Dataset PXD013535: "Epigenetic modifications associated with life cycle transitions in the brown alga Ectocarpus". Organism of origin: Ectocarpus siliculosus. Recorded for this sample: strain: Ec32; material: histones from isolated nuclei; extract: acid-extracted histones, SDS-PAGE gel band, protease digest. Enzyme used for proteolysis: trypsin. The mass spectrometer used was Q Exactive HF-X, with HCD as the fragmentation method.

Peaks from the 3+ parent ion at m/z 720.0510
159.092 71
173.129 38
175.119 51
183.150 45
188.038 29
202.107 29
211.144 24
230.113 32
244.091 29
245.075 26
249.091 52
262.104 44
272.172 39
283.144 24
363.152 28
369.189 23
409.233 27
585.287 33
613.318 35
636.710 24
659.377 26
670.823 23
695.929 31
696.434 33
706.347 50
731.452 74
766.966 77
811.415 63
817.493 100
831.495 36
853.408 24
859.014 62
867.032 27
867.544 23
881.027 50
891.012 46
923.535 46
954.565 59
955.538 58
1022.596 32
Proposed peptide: M[Oxidation]TEM[Oxidation]TAAVIRPLLANLPER (confidence 0.90)
Cleavages seen: 8 of 18; From protein: Aminotransferase (Esi_0172_0022, D7FMY1); Taxon: Ectocarpus siliculosus
Explained peaks:
* 175.119 = y1
* 249.091 = b2
* 695.929 = y12^2
* 696.434 = y12^2 M+1
* 731.452 = y13^2
* 766.966 = y14^2
* 817.493 = y15^2
* 859.014 = y16-CH4SO^2
* 891.012 = y16^2
* 923.535 = y17-CH4SO^2
* 955.538 = y17^2
* 1022.596 = y9